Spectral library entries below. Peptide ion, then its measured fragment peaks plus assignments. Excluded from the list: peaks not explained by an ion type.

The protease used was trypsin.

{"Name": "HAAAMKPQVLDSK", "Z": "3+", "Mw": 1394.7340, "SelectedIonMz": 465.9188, "mzs": [110.072, 129.102, 130.086, 147.113, 181.109, 209.103, 214.118, 216.134, 226.118, 234.145, 262.132, 280.139, 349.170, 351.175, 393.722, 482.218, 553.297, 786.435], "intensities": [88, 100, 16, 7, 19, 64, 6, 15, 7, 68, 6, 4, 4, 8, 8, 4, 14, 28], "assignment": ["H immonium", "y(1)-H2O", "y(1)-NH3", "y(1)", "a(2)", "b(2)", "AAA internal", "y(2)-H2O", "PQ internal", "y(2)", "b(3)-H2O", "b(3)", "y(3)", "b(4)", "y(7)++", "b(5)", "PQVLD internal", "y(7)"]}
P(correct): 99%

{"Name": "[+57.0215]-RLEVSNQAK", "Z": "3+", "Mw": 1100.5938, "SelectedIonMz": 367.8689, "mzs": [147.109, 214.128, 218.146, 274.148, 299.218, 327.214, 329.174, 428.264, 430.189, 443.224, 456.250, 460.253, 527.322, 530.245, 537.317, 547.279, 555.314, 624.339, 646.346, 871.453], "intensities": [5, 5, 5, 3, 4, 26, 6, 13, 8, 7, 100, 20, 5, 8, 6, 49, 16, 3, 11, 3], "assignment": ["y(1)", "b(1)", "y(2)", "y(5)++", "a(2)", "b(2)", "y(3)-NH3", "a(3)", "EVSN internal", "y(4)-NH3", "b(3)", "y(4)", "a(4)", "y(5)-NH3", "b(4)-H2O", "y(5)", "b(4)", "b(5)-H2O", "y(6)", "y(8)-NH3"]}
P(correct): 90%